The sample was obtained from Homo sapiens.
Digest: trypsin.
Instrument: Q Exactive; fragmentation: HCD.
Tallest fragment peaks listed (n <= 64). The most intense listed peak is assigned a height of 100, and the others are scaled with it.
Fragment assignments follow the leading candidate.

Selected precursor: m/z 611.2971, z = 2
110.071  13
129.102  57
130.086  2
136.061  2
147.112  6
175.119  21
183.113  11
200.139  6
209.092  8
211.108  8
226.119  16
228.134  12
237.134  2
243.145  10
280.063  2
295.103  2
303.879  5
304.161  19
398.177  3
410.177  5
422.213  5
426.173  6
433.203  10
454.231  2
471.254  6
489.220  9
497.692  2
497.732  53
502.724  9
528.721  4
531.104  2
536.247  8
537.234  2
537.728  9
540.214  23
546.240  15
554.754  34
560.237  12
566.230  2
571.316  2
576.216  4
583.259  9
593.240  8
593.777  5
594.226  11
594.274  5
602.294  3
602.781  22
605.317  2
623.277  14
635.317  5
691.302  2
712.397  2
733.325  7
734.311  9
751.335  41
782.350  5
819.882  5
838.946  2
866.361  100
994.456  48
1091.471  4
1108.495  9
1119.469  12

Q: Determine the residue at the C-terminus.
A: R = arginine.

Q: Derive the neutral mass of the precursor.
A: M = (m/z − 1.00728) × 2 = 1220.580 Da.

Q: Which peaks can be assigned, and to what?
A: 175.119 = y1 +R, 304.161 = y2 +E, 433.203 = y3 +E, 623.277 = y4 +W(kyn), 751.335 = y5 +Q, 866.361 = y6 +D, 994.456 = y7 +K, 497.732 = y7^2, 1108.495 = y8 +N, 554.754 = y8^2, 228.134 = b2 +LN, 471.254 = b4 +KD, 733.325 = y5-18, 734.311 = y5-17, 489.220 = y7-17^2, 1091.471 = y8-17, 546.240 = y8-17^2, 211.108 = b2-17, 454.231 = b4-17, 200.139 = a2, 602.294 = precursor-18^2, 602.781 = precursor-17^2, 243.145 = int. NK

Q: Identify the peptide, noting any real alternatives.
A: LNKDQW(kyn)EER
Reliability: highly likely
Runners-up: none close